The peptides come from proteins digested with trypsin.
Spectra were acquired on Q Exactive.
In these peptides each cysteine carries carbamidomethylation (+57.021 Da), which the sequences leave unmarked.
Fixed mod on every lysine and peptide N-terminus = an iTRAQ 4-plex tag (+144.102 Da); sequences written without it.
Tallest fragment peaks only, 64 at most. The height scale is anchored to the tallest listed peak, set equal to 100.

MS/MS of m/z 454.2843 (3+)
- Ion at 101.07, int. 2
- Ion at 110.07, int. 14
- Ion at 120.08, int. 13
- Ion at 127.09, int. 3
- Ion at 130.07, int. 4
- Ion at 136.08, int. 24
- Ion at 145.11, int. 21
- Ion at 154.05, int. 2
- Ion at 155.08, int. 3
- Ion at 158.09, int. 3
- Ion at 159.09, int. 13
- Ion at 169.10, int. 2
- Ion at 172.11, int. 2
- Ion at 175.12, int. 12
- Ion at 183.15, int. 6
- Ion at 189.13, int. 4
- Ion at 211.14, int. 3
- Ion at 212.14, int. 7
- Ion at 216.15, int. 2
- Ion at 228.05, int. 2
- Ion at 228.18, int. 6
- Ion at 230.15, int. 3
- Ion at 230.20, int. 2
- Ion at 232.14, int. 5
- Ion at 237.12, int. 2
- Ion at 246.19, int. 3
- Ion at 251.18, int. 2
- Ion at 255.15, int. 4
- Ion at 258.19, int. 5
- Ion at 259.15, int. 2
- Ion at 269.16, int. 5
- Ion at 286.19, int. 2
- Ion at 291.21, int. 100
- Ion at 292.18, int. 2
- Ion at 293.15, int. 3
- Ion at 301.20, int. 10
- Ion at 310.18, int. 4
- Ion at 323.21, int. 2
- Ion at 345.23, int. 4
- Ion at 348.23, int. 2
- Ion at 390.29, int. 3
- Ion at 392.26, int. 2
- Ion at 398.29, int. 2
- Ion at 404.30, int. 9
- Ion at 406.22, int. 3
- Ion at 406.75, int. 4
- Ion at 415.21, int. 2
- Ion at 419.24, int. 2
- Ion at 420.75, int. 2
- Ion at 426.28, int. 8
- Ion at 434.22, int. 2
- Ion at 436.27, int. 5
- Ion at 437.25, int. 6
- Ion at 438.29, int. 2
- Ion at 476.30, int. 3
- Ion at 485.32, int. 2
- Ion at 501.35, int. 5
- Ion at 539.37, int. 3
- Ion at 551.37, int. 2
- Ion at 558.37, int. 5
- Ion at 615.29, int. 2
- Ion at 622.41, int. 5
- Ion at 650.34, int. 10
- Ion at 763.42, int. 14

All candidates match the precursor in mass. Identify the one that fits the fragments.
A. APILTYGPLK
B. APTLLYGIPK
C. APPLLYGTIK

Candidate A: APILTYGPLK.

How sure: almost certain, 99%
Assigned peaks:
ion	m/z
int. GP-CO	127.09
immonium Y	136.08
whole tag	145.11
int. GP	155.08
int. PI-CO	183.15
int. PI	211.14
b(1)	216.15
y(3) 2+	251.18
y(1)	291.21
a(3)	398.29
y(2)	404.30
b(3)	426.28
y(3)	501.35
b(4)	539.37
y(4)	558.37
b(5)-H2O	622.41